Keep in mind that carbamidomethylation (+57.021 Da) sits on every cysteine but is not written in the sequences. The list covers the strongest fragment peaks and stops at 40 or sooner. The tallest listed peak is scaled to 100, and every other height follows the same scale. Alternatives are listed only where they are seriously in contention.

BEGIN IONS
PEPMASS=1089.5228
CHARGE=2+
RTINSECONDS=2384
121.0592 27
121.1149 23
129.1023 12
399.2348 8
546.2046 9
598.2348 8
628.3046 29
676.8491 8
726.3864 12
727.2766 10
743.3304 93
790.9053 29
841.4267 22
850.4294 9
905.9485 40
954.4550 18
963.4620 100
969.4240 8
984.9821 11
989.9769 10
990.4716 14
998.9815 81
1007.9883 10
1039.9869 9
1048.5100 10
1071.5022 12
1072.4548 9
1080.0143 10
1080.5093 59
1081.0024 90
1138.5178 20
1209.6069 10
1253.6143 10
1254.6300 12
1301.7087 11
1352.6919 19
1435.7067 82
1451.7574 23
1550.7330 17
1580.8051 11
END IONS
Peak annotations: a2 = 129.10, b4 = 399.23, y5 = 598.23, b6 = 628.30, b12²⁺ = 676.85, b13²⁺ = 726.39, y6 = 727.28, b7 = 743.33, b14²⁺ = 790.91, b15²⁺ = 841.43, b16²⁺ = 905.95, y16²⁺ = 954.46, b17²⁺ = 963.46, b9 = 969.42, b18-H2O²⁺ = 989.98, b18-NH3²⁺ = 990.47, b18²⁺ = 998.98, y18²⁺ = 1039.99, prec-H2O²⁺ = 1080.51, prec-NH3²⁺ = 1081.00, y10 = 1209.61, b11 = 1253.61, b12 = 1352.69, y12 = 1435.71, b13 = 1451.76, y13 = 1550.73, b14 = 1580.81
Leading candidate: VGNKNDDPERKVVETEDAY (very strong, 99%)
PTMs: none
Chemical formula: C91H144N26O36
Precursor error: +3.4 ppm
Share of listed intensity explained: 83%
Bonds covered: 14 of 18
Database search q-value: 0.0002
Taxon: Homo sapiens
Order not fixed by the main ion series: G2-N3, N5-D6, P8-E9, R10-K11

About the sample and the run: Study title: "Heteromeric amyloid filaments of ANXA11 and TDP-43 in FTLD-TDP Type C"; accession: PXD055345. Organism of origin: Homo sapiens. The sample: material: prefrontal cortex, sarkosyl-insoluble filament extract; clinical group: FTLD-TDP type C; extract: sarkosyl-insoluble, chymotrypsin digest; fraction: 1. Digested with chymotrypsin. For these measurements the instrument was Q Exactive Plus and fragmentation was done by HCD.